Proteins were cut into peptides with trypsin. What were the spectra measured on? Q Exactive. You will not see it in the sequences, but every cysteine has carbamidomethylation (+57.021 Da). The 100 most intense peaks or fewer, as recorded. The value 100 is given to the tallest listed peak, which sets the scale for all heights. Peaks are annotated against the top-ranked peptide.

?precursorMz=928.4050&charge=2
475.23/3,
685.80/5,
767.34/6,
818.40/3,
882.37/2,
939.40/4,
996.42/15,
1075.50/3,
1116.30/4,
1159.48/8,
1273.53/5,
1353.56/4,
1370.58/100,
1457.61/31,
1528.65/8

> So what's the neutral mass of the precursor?
Computed: 1854.795 Da. Method: (m/z − 1.00728) × 2.

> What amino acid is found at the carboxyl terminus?
R, arginine.

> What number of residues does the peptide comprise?
Length: 16 residues.

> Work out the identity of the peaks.
767.34 is y5, 882.37 is y6 +D, 939.40 is y7 +G, 996.42 is y8 +G, 1159.48 is y9 +Y, 1273.53 is y10 +N, 1370.58 is y11 +P, 685.80 is y11^2+, 1457.61 is y12 +S, 1528.65 is y13 +A, 1353.56 is y11-NH3

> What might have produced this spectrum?
VNNASPNYGGDYEWNR (0.99)

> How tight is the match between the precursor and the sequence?
A theoretical m/z of 928.4033 puts the error at +1.8 ppm.